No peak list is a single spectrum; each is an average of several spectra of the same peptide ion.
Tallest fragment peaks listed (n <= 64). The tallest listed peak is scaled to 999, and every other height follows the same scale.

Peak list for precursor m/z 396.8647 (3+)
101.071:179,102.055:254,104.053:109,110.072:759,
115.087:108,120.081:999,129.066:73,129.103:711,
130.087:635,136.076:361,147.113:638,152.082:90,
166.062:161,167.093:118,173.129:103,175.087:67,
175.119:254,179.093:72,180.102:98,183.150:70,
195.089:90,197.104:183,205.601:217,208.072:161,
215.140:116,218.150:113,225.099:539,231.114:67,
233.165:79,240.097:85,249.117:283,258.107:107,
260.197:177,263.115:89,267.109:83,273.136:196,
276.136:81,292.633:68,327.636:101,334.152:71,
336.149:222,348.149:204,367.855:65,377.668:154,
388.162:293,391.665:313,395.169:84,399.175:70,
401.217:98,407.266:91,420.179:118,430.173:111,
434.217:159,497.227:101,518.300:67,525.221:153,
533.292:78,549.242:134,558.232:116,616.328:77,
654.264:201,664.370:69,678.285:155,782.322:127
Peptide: SHYHEQFLK
Confidence: 0.99
Intensity explained: 65%; Protein: Flagellar brake protein YcgR (ycgR, P76010); Location: 2-10; Protein's organism: Escherichia coli; Residues whose order the peaks leave open: none
Explained peaks:
101.071:179 [imm Q],102.055:254 [imm E],104.053:109 [?],110.072:759 [imm H],
115.087:108 [?],120.081:999 [imm F],129.066:73 [?],129.103:711 [y1-H2O],
130.087:635 [y1-NH3],136.076:361 [imm Y],147.113:638 [y1],152.082:90 [?],
166.062:161 [?],167.093:118 [?],173.129:103 [?],175.087:67 [?],
175.119:254 [?],179.093:72 [?],180.102:98 [?],183.150:70 [?],
195.089:90 [?],197.104:183 [a2],205.601:217 [?],208.072:161 [?],
215.140:116 [?],218.150:113 [?],225.099:539 [b2],231.114:67 [?],
233.165:79 [?],240.097:85 [int EQ-H2O],249.117:283 [?],258.107:107 [int EQ],
260.197:177 [y2],263.115:89 [b4^2],267.109:83 [int HE],273.136:196 [?],
276.136:81 [int QF],292.633:68 [?],327.636:101 [b5^2],334.152:71 [?],
336.149:222 [?],348.149:204 [?],367.855:65 [y8^3],377.668:154 [?],
388.162:293 [b3],391.665:313 [b6^2],395.169:84 [int HEQ],399.175:70 [?],
401.217:98 [y6^2],407.266:91 [y3],420.179:118 [?],430.173:111 [int YHE],
434.217:159 [?],497.227:101 [a4],518.300:67 [y4-NH3],525.221:153 [b4],
533.292:78 [?],549.242:134 [?],558.232:116 [int YHEQ],616.328:77 [?],
654.264:201 [b5],664.370:69 [y5],678.285:155 [?],782.322:127 [b6]

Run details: The sample material stems from Escherichia coli. The method of fragmentation was HCD.